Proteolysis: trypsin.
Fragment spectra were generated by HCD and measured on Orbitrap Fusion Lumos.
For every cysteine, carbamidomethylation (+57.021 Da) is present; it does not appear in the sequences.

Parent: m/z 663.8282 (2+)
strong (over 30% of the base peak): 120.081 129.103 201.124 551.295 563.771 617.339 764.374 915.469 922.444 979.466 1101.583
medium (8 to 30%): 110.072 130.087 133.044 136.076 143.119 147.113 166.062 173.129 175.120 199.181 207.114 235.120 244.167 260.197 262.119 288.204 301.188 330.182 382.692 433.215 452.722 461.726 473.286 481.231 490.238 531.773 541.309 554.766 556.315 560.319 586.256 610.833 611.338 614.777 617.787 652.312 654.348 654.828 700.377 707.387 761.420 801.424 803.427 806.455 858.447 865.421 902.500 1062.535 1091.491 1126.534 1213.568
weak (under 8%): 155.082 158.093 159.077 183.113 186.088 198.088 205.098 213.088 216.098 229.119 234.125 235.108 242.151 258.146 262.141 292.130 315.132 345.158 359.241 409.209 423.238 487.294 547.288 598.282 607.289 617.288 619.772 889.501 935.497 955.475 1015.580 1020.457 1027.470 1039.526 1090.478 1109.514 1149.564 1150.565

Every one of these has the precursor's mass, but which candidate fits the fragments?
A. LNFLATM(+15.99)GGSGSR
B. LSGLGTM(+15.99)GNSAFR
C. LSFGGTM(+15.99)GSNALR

Choose C, LSFGGTM(+15.99)GSNALR. For the b and y ions, the match counts are 3 for A, 7 for B and 19 for C.

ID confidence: 0.99
Annotation:
120.081: imm(F)
158.093: y1-NH3+
159.077: int. GT
173.129: a2+
175.120: y1+
183.113: b2-H2O+
186.088: int. NA
198.088: int. GGT-H2O
201.124: b2+
205.098: int. FG
207.114: int. SF-CO
216.098: int. GGT
235.108: int. SF
262.119: int. FGG
288.204: y2+
292.130: int. SFG
330.182: b3-H2O+
359.241: y3+
382.692: y7++
433.215: y8++
452.722: y9-H2O++
461.726: y9++
473.286: y4+
481.231: y10-H2O++
490.238: y10++
531.773: y11-CH4SO++
554.766: y11-H2O++
560.319: y5+
563.771: y11++
598.282: y12-H2O++
607.289: y12++
617.339: y6+
654.828: parent-H2O++
700.377: y7-CH4SO+
764.374: y7+
801.424: y8-CH4SO+
858.447: y9-CH4SO+
865.421: y8+
915.469: y10-CH4SO+
922.444: y9+
979.466: y10+
1062.535: y11-CH4SO+
1109.514: y11-NH3+
1126.534: y11+
1149.564: y12-CH4SO+
1150.565: y12-CH4SO+ M+1
1213.568: y12+